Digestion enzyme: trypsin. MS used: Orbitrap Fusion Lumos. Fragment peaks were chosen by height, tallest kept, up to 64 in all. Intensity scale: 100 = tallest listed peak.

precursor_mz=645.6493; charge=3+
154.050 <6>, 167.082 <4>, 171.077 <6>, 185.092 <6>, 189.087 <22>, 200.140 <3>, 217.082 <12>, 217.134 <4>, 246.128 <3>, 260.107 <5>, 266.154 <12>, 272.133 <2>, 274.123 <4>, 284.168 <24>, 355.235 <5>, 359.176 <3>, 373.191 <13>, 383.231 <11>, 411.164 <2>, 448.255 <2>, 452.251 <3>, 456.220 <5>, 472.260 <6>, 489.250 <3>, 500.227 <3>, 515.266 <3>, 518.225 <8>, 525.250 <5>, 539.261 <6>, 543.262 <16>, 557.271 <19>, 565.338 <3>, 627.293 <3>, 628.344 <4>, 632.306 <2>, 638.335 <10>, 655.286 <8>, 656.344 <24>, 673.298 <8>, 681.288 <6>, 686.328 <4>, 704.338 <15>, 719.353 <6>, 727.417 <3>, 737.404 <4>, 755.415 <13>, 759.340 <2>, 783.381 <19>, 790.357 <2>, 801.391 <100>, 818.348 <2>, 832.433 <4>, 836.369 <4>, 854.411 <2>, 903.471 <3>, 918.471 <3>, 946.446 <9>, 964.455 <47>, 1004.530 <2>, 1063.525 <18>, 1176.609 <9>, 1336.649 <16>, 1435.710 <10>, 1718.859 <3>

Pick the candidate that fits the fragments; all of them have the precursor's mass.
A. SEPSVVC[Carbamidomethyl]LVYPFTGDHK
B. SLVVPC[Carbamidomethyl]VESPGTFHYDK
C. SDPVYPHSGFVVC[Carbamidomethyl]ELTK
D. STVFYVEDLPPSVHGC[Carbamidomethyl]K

A (SEPSVVC[Carbamidomethyl]LVYPFTGDHK). b and y ions matched to peaks: 12 for A, 3 for B, 0 for C and 1 for D.

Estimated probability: 99%
Explained peaks:
int PS-H2O	167.082
int PS	185.092
a2	189.087
b2	217.082
int C[Carbamidomethyl]L-CO	246.128
int VC[Carbamidomethyl]	260.107
int C[Carbamidomethyl]L	274.123
int VVC[Carbamidomethyl]	359.176
int VC[Carbamidomethyl]L	373.191
int PSVV	383.231
int TGDH	411.164
y4	456.220
int VVC[Carbamidomethyl]L	472.260
int PFTGD	518.225
y5-H2O	539.261
int PSVVC[Carbamidomethyl]	543.262
y5	557.271
int PFTGDH	655.286
int PSVVC[Carbamidomethyl]L	656.344
y6-H2O	686.328
y6	704.338
b7	759.340
y7-H2O	783.381
y7	801.391
b8-H2O	854.411
y8-H2O	946.446
y8	964.455
y9	1063.525
y10	1176.609
y11	1336.649
y12	1435.710
y15	1718.859